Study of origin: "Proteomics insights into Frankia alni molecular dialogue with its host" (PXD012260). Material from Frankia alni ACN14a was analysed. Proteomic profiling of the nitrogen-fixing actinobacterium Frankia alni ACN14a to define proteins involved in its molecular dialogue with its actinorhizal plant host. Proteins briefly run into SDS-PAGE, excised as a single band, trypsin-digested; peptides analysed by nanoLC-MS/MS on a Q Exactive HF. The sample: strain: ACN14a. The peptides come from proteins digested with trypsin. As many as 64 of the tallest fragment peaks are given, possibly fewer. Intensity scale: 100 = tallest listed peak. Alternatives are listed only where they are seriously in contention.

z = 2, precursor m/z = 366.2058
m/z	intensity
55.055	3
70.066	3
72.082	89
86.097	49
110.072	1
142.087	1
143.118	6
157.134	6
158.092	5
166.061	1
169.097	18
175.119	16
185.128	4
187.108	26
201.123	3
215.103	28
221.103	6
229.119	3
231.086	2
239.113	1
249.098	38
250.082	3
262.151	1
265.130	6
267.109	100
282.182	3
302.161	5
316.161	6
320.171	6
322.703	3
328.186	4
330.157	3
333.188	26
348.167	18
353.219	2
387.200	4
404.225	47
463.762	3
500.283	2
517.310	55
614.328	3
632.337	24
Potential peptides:
#1 VDLAGTR (0.99)
Modified residues: none; Molecular formula: C30H54N10O11; Theoretical neutral mass: 730.3974 Da; Precursor error: -0.4 ppm; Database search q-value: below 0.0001; Taxon: Frankia alni; Residues whose order the peaks leave open: G5-T6
Peaks accounted for:
55.055	3	?
70.066	3	?
72.082	89	imm. V
86.097	49	imm. L/I
110.072	1	?
142.087	1	?
143.118	6	?
157.134	6	int LA-CO
158.092	5	y1-NH3
166.061	1	?
169.097	18	?
175.119	16	y1
185.128	4	int LA
187.108	26	a2
201.123	3	int DL-CO
215.103	28	b2
221.103	6	?
229.119	3	int DL
231.086	2	?
239.113	1	?
249.098	38	?
250.082	3	?
262.151	1	?
265.130	6	?
267.109	100	?
282.182	3	?
302.161	5	?
316.161	6	y3-NH3
320.171	6	?
322.703	3	?
328.186	4	b3
330.157	3	?
333.188	26	y3
348.167	18	?
353.219	2	?
387.200	4	y4-NH3
404.225	47	y4
463.762	3	?
500.283	2	y5-NH3
517.310	55	y5
614.328	3	y6-H2O
632.337	24	y6